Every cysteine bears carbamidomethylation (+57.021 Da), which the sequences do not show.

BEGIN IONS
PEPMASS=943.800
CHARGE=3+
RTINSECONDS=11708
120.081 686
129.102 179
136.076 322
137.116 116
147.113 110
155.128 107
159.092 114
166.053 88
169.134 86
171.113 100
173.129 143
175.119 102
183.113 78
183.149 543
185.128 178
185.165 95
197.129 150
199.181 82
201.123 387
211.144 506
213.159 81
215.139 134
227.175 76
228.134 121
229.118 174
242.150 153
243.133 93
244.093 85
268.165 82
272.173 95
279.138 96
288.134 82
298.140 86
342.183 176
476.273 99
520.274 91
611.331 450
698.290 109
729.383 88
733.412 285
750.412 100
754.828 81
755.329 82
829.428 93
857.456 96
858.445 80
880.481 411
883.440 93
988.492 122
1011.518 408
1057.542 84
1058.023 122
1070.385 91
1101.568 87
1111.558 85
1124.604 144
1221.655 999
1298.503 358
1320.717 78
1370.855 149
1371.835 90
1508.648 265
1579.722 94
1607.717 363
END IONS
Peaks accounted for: 147.113 (y1 +K) | 476.273 (y4 +TVE) | 733.412 (y7 +GSL) | 880.481 (y8 +F) | 1011.518 (y9 +M) | 1124.604 (y10 +L) | 1221.655 (y11 +P) | 611.331 (y11^2+) | 1320.717 (y12 +V) | 1058.023 (y19^2+) | 201.123 (b2 +IS) | 129.102 (y1-H2O) | 183.113 (b2-H2O) | 173.129 (a2) | 342.183 (internal PLM) | 120.081 (imm(F))
Ranked matches: {"ISILQCHGDCDPLVPLMFGSLTVEK": 0.90}
PTMs: only the fixed ones; Elemental formula: C124H201N31O38S3; Calculated monoisotopic mass: 2828.3911 Da; Explained intensity: 42%; Measured neutral mass: 2828.378 Da; Stretches of unproven order: I1-S2, I3-C6, H7-L13, G19-L21, T22-E24

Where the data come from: Sample organism: Homo sapiens. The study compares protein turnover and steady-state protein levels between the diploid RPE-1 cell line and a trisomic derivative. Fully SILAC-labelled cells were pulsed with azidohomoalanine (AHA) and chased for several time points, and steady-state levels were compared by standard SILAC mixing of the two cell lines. Sample details: material: cells. Fragmentation used: HCD.